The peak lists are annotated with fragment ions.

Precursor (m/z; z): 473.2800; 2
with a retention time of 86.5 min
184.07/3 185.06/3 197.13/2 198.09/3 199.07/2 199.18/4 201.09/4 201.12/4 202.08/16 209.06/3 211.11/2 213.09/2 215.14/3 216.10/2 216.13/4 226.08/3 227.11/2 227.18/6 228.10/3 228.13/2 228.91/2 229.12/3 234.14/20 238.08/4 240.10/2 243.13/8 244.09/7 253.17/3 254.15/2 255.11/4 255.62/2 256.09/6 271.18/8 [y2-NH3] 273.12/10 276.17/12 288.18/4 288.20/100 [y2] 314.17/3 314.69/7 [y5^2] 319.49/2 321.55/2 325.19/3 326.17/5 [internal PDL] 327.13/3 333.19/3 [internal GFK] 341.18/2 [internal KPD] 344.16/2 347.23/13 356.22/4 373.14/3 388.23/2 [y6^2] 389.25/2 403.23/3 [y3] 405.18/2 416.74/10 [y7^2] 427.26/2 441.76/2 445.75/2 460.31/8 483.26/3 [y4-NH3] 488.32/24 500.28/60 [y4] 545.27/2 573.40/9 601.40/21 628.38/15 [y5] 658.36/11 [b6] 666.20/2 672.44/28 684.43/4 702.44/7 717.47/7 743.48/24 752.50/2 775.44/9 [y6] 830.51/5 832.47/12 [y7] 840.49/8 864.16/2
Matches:
1. LGFKPDLR: 0.99
Mods: none
Mass error: +1.2 ppm
Bonds covered: 6 of 7
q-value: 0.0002
Protein: Riboflavin biosynthesis protein RibBA (ribBA, Q8KC35)
Position in protein: 329-336
Protein's organism: Chlorobaculum tepidum
Observed mass: 944.545 Da
Stretches of unproven order: L7-R8
Likely interfering peptide: NSAAISIIR (2+, m/z 472.78): b2 202.08, b3 273.12, b4 344.16, y4 488.32, y5 601.40, y6 672.44, y7 743.48, y8 830.51

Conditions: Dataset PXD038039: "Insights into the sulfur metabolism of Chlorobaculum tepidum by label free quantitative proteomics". The sample originates from Chlorobaculum tepidum TLS. The sample: material: whole cell lysate; time: 20 hours post incubation. Peptides were produced with trypsin as the protease. MS/MS fragmentation: HCD.